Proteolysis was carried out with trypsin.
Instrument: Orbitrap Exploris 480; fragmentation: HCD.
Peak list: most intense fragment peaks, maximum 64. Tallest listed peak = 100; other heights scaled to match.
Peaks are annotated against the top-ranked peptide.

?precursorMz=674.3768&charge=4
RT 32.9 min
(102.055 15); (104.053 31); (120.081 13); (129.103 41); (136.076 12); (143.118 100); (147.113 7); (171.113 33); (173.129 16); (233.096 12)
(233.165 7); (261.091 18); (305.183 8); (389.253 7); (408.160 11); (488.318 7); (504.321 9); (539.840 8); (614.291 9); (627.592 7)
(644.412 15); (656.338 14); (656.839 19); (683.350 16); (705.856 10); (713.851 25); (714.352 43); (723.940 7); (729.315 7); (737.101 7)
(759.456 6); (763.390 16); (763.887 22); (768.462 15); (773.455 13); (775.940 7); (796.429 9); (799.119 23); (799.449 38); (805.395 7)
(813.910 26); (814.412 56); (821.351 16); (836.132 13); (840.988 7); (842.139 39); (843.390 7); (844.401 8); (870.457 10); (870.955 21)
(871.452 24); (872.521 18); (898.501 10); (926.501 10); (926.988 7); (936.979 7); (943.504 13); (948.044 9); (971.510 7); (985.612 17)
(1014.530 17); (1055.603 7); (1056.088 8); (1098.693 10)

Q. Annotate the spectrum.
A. 147.11 y1 +K, 389.25 y3 +NK, 488.32 y4 +V, 644.41 y6 +GV, 773.46 y7 +E, 872.52 y8 +V, 985.61 y9 +I, 1098.69 y10 +I, 723.94 y13^2+ +GYK, 759.46 y14^2+ +A, 840.99 y15^2+ +Y, 898.50 y16^2+ +D, 948.04 y17^2+ +V, 1055.60 y19^2+ +SK, 737.10 y20^3+ +V, 799.12 y22^3+ +GE, 842.14 y23^3+ +E, 171.11 b2 +GI, 1014.53 b10, 129.10 y1-H2O, 143.12 a2, 102.06 Imm-E, 136.08 Imm-Y, 799.45 y22^3+ isotope

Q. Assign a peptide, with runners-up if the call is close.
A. GIEGEVSKVDYAGYKIIVEGVVNKK
Conf.: near certain, 99%
Other contenders: none close
Apparently also in the isolation window: MEFLGNEMITVDGGNLKIDGHDASK, 4+, precursor 673.58. Ions: 261.09 b2, 305.18 y3, 408.16 b3, 614.29 y6, 729.32 y7, 821.35 b7